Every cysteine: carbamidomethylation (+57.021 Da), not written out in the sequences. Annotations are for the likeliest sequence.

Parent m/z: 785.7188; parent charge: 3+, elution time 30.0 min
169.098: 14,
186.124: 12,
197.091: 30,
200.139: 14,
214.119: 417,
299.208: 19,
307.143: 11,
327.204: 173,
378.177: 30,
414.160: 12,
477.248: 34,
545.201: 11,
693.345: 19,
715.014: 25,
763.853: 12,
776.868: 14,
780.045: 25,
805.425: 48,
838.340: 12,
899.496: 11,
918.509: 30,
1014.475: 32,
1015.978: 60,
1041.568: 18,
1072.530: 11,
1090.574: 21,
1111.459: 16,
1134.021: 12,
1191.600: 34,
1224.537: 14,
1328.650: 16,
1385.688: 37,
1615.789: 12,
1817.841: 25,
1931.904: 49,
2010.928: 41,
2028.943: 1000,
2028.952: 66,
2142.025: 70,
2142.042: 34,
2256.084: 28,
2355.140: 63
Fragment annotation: y2 +CK 307.143; y3 +A 378.177; y4 +V 477.248; y8 805.425; y9 +I 918.509; y11 +GD 1090.574; y12 +T 1191.600; y13 +H 1328.650; y14 +G 1385.688; y14 2+ 693.345; y16 +MV 1615.789; y18 +SD 1817.841; y19 +N 1931.904; y20 +P 2028.943; y21 +L 2142.025; y22 +N 2256.084; b2 +VN 214.119; b3 +L 327.204; y11-H2O 1072.530; y20-H2O 2010.928; b2-NH3 197.091; a2 186.124; a3 299.208; p-NH3 3+ 780.045; p 2355.140; int. PNSD 414.160; int. PNSDM 545.201
Hits:
#1 VNLPNSDMVGHTGDIGATVVACK, 99%
PTMs: only the fixed ones | Chemical formula: C98H163N29O34S2 | Error: -0.5 ppm | Bond coverage: 15 of 22

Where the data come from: The analysed material came from Actinidia chinensis. Digestion enzyme: trypsin. What were the spectra measured on? TripleTOF 6600.